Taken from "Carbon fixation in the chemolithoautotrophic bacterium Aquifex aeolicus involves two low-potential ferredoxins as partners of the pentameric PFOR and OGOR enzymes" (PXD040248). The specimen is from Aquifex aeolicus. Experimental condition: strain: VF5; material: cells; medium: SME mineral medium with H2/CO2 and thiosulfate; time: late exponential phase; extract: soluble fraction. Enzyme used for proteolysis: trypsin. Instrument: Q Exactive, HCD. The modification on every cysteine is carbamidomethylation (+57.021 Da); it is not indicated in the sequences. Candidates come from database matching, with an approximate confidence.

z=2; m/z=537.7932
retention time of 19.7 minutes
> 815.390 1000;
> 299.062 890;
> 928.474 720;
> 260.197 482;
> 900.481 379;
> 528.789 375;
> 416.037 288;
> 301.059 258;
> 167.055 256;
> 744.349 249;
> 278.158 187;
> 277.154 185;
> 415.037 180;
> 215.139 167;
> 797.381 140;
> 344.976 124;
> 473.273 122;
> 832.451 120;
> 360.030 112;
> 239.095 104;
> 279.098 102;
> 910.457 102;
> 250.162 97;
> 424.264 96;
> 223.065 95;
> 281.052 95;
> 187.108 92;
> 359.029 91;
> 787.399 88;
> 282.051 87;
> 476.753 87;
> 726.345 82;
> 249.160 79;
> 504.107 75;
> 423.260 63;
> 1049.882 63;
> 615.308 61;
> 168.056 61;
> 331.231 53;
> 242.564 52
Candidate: ELSREEAIK
Conf.: very high, 99%
Also possible: none found
PTMs: none
Formula: C45H79N13O17
Monoisotopic mass: 1073.5717 Da
Error: +0.1 ppm
Share of listed intensity explained: 52%
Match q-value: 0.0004
Species: Aquifex aeolicus
Measured neutral mass: 1073.572 Da
What each peak is:
215.139,a(2)
260.197,y(2)
331.231,y(3)
473.273,y(8)++
528.789,p-H2O++
615.308,b(5)
726.345,b(6)-H2O
744.349,b(6)
787.399,a(7)
797.381,b(7)-H2O
815.390,b(7)
832.451,y(7)
900.481,a(8)
910.457,b(8)-H2O
928.474,b(8)